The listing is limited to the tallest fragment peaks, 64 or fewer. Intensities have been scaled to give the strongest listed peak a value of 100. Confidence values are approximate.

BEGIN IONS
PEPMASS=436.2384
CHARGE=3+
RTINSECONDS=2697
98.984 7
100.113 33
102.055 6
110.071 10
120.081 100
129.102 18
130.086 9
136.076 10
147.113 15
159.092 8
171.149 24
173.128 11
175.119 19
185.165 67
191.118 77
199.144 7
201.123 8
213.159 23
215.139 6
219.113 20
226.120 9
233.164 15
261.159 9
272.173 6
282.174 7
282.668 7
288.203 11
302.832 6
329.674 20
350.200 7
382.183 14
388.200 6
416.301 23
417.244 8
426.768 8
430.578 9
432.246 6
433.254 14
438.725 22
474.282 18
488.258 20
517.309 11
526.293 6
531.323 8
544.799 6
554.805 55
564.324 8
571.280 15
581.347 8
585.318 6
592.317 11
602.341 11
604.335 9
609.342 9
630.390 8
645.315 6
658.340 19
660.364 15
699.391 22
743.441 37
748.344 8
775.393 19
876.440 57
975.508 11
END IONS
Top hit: AFIVTDEDIRK 99%
Precursor mass error: +0.4 ppm
Matched intensity: 40%
Bond coverage: 8 of 10
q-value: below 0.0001
Organism: Mus musculus
Order taken from the database: A1-F2, I9-R10
Annotation:
E immonium	102.055
F immonium	120.081
y1-H2O	129.102
y1-NH3	130.086
y1	147.113
a2	191.118
b2	219.113
y6²⁺	388.200
y3	416.301
y7²⁺	438.725
y8²⁺	488.258
y4	531.323
y9²⁺	544.799
y5	660.364
y6	775.393
y7	876.440
y8	975.508

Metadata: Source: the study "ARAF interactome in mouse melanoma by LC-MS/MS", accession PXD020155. The sample was sourced from Mus musculus. Proteolytic enzyme: trypsin. Measured on Q Exactive HF-X (HCD).